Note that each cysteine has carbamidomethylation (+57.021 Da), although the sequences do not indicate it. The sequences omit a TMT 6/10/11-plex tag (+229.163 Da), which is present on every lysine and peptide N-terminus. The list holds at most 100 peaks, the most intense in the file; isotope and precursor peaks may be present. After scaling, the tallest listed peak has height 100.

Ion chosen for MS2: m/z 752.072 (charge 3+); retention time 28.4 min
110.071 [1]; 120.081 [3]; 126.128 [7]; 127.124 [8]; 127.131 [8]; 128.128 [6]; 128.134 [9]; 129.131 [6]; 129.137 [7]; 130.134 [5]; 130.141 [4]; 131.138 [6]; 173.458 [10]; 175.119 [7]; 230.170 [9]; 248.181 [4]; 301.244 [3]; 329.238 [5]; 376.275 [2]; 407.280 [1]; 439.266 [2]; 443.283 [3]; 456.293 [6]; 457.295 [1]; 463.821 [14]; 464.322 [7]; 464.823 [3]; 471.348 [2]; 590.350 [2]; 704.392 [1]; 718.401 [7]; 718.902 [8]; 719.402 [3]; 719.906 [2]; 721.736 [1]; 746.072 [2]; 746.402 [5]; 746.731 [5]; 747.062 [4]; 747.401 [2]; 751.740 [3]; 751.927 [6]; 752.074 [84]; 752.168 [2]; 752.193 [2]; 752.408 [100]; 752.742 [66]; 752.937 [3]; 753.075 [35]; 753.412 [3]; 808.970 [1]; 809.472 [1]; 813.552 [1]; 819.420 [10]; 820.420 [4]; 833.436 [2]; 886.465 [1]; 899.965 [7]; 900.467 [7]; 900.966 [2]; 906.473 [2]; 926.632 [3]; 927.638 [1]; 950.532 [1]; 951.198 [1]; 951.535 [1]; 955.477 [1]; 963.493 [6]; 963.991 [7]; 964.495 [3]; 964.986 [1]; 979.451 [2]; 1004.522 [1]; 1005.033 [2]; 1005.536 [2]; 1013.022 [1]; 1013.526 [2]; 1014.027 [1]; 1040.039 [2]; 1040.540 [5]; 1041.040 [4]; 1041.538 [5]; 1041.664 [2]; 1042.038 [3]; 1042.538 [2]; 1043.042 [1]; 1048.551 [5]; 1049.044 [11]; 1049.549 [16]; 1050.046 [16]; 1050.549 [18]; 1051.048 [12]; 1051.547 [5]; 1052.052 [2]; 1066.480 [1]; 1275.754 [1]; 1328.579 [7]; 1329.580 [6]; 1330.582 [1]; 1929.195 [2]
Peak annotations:
175.12: y1
456.29: y4
813.55: y5
407.28: y5^2+
926.63: y6
463.82: y6^2+
1041.66: y7
1275.75: y9
718.40: y10^2+
906.47: y13^2+
963.49: y14^2+
329.24: b1
443.28: b2
590.35: b3
704.39: b4
819.42: b5
979.45: b6
1066.48: b7
1328.58: b9
899.97: b11^2+
1040.54: b14^2+
439.27: y4-NH3
301.24: a1
746.07: p-H2O^3+
746.40: p-NH3^3+
752.07: p^3+
471.35: int LK
120.08: imm F
230.17: tag ion
126.13: tag reporter
127.12: tag reporter
127.13: tag reporter
128.13: tag reporter
128.13: tag reporter
129.13: tag reporter
129.14: tag reporter
130.13: tag reporter
130.14: tag reporter
131.14: tag reporter
457.30: y4 isotope
464.32: y6^2+ isotope
464.82: y6^2+ 2nd isotope
718.90: y10^2+ isotope
719.40: y10^2+ 2nd isotope
719.91: y10^2+ 3rd isotope
746.73: p-NH3^3+ isotope
747.06: p-NH3^3+ 2nd isotope
747.40: p-NH3^3+ 3rd isotope
752.41: p^3+ isotope
752.74: p^3+ 2nd isotope
753.08: p^3+ 3rd isotope
820.42: b5 isotope
900.47: b11^2+ isotope
900.97: b11^2+ 2nd isotope
927.64: y6 isotope
963.99: y14^2+ isotope
964.50: y14^2+ 2nd isotope
1041.04: b14^2+ isotope
1041.54: b14^2+ 2nd isotope
1042.04: b14^2+ 3rd isotope
1329.58: b9 isotope
1330.58: b9 2nd isotope
Candidates, best first:
1. VNFNDCSFDLKPLAR (prob. 0.99)
Modified residues: only the fixed ones | Elemental formula: C95[13C]8H162N24[15N]2O28S | Cleavages seen: 12 of 14 | Protein: Protein FAM228B (FAM228B, P0C875) | Protein positions: 234-248 | Protein's organism: Homo sapiens | Stretches of unproven order: P12-A14

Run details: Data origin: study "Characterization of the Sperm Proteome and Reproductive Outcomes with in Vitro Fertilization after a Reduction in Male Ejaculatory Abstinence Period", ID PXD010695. Source organism: Homo sapiens. The peptides result from digestion with trypsin. Note that the data were acquired on Orbitrap Fusion with HCD fragmentation.